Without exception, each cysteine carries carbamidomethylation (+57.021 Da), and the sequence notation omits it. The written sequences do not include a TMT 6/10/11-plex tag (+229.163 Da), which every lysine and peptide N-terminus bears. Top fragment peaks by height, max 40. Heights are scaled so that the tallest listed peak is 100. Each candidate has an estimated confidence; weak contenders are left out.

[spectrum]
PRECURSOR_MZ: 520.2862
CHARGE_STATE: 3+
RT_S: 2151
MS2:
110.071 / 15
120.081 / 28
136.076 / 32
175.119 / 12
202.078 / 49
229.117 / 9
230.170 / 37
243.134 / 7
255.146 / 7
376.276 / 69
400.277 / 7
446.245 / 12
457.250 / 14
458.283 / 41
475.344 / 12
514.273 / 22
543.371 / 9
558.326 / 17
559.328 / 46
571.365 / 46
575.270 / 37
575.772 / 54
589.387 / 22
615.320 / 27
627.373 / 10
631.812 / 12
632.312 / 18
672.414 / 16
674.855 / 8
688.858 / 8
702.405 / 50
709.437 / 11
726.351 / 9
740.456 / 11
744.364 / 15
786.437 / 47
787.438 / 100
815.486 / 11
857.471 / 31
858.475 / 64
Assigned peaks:
175.119 y1
457.250 y4
514.273 y5
615.320 y6
744.364 y7
458.283 b2
571.365 b3
702.405 b4
815.486 b5
726.351 y7-H2O
543.371 a3
230.170 cleaved tag
Candidates:
#1 IDIMLETGPNAR (confidence 0.99)
Mods: only the fixed ones | Formula: C64[13C]4H116N17[15N]O21S | Precursor error: -1.3 ppm | Share of listed intensity explained: 28% | Bond coverage: 8 of 11 | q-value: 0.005 | Residues the ladder does not order: I1-D2, P9-A11

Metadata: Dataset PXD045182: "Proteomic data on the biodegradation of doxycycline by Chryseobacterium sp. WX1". Sample from Chryseobacterium sp. P567. Conditions of this sample: strain: WX1; material: cells; time: 24 h; medium: doxycycline degradation medium. Proteins were subjected to digestion with trypsin. MS instrument: Orbitrap Exploris 480 | fragmentation: HCD.